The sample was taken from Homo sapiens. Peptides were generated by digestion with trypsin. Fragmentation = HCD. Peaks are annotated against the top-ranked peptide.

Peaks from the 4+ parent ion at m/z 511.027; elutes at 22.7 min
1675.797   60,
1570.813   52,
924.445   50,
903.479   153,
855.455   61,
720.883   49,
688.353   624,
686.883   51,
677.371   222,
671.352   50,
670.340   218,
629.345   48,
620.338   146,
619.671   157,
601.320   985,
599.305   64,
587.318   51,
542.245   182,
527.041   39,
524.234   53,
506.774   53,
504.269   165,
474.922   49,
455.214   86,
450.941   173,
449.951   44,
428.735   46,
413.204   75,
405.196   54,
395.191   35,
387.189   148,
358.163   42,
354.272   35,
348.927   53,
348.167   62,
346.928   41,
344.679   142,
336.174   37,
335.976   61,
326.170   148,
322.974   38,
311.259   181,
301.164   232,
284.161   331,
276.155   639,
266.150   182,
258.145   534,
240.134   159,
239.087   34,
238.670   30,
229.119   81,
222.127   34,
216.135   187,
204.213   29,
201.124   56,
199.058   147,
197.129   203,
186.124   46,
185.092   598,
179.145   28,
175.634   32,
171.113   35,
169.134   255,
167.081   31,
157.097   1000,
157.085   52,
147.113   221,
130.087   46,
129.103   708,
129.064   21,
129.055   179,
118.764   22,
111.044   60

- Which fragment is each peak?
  [(157.097, "a2"), (601.320, "y5"), (129.103, "y1-H2O"), (276.155, "y2"), (688.353, "y6"), (185.092, "b2"), (258.145, "y2-H2O"), (284.161, "b3"), (169.134, "internal-PV-CO"), (301.164, "y5^2"), (677.371, "b13^2"), (147.113, "y1"), (670.340, "b6"), (197.129, "internal-PV"), (216.135, "internal-KS"), (266.150, "b3-H2O"), (542.245, "b5"), (504.269, "y4"), (619.671, "y17^3"), (903.479, "y8"), (326.170, "internal-PVE"), (387.189, "y3-H2O"), (344.679, "y6^2"), (455.214, "internal-PVEE"), (229.119, "internal-VE"), (413.204, "b4"), (855.455, "b8"), (201.124, "internal-VE-CO"), (405.196, "y3"), (524.234, "b5-H2O"), (506.774, "parent-NH3^4"), (720.883, "b14^2"), (186.124, "internal-KG"), (130.087, "y1-NH3"), (358.163, "internal-VEE"), (395.191, "b4-H2O"), (167.081, "b2-H2O")]

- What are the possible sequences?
  SPVEEKGKSPVSKSPVEEK
Confidence in the match: confident, 99%

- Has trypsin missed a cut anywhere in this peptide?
  3, C-terminal to K6, K8 and K13.

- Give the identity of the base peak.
  The identity of the m/z 157.097 peak is a2: the first 2 residues (SP), charge 1+, minus CO.